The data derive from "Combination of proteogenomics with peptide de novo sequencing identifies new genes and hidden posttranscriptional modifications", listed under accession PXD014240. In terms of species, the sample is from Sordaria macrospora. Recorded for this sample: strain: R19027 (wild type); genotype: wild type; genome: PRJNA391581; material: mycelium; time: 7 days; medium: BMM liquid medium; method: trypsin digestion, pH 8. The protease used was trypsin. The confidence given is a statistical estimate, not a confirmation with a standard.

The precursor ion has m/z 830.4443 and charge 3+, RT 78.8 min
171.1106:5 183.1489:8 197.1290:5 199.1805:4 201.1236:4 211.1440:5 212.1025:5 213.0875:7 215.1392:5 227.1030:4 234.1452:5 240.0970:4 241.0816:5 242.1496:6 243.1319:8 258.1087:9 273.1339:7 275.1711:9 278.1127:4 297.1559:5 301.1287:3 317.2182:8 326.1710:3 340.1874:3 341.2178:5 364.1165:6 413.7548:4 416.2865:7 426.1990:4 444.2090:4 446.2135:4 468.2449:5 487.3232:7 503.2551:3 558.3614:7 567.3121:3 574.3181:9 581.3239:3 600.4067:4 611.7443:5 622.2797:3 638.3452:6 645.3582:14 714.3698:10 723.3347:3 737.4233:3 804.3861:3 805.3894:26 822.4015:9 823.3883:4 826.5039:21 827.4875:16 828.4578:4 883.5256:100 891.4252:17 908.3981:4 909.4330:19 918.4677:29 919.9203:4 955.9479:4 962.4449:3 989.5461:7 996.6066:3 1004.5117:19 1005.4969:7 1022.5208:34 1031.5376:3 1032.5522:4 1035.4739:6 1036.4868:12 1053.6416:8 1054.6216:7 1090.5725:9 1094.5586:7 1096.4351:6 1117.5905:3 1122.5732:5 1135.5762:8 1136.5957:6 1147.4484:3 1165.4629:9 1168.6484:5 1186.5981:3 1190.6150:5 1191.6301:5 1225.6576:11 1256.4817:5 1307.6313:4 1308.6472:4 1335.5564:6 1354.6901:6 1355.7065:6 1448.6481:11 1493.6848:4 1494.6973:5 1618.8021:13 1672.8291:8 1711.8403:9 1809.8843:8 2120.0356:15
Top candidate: DASGKYTVSLIEGDGIGPEIAVAVK 99%
PTMs: none | Formula: C110H181N27O38 | Error: +2.0 ppm | Cleavages seen: 15 of 24 | Protein match: Isocitrate dehydrogenase [NAD] subunit 2, mitochondrial (SMACR_00855, A0A8S9A8N9) | Protein positions: 44-68 | Neutral mass: 2488.311 Da | Residues whose order the peaks leave open: D1-Y6, I11-G13, P18-E19, V24-K25
Matched peaks: 242.1496 -> int AVA, 317.2182 -> y3, 340.1874 -> int PEI, 341.2178 -> int AVAV, 413.7548 -> y8++, 416.2865 -> y4, 446.2135 -> b9-H2O++, 487.3232 -> y5, 503.2551 -> b10-NH3++, 600.4067 -> y6, 622.2797 -> b6, 723.3347 -> b7, 804.3861 -> b8-H2O, 822.4015 -> b8, 826.5039 -> y8, 883.5256 -> y9, 891.4252 -> b9-H2O, 909.4330 -> b9, 996.6066 -> y10, 1004.5117 -> b10-H2O, 1005.4969 -> b10-NH3, 1022.5208 -> b10, 1053.6416 -> y11, 1117.5905 -> b11-H2O, 1122.5732 -> b23++, 1168.6484 -> y12